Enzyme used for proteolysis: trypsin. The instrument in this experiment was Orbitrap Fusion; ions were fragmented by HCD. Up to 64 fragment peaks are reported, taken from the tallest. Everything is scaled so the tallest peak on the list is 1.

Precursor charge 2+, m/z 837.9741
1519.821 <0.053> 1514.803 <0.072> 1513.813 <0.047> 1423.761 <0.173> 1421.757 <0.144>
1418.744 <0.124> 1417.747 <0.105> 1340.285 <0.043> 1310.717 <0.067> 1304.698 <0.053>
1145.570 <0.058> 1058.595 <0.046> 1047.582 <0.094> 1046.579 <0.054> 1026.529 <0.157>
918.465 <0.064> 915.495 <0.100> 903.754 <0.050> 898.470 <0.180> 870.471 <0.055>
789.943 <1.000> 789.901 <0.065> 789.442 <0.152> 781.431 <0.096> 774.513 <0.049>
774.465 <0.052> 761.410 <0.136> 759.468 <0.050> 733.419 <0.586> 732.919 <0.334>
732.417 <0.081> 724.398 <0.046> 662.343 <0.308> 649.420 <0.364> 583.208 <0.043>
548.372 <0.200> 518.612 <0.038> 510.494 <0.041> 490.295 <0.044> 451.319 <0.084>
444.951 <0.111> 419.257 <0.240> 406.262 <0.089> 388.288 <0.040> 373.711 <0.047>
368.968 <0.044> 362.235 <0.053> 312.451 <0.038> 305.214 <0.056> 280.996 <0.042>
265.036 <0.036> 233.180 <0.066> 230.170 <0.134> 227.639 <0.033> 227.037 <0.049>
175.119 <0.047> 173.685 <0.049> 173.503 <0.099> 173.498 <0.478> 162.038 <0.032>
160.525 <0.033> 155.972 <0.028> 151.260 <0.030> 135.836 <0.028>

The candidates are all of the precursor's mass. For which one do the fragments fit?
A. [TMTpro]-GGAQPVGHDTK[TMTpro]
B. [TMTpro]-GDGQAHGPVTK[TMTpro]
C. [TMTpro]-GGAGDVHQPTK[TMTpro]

Pick C, [TMTpro]-GGAGDVHQPTK[TMTpro]. Matches among the b and y ions: 4 for A, 3 for B and 9 for C.

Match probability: 98%
Interpreted peaks:
305.214	tag ion
362.235	b1
419.257	b2
451.319	y1
490.295	b3
649.420	y3
662.343	b5
733.419	a6
759.468	y4-18
761.410	b6
870.471	a7
898.470	b7
1026.529	b8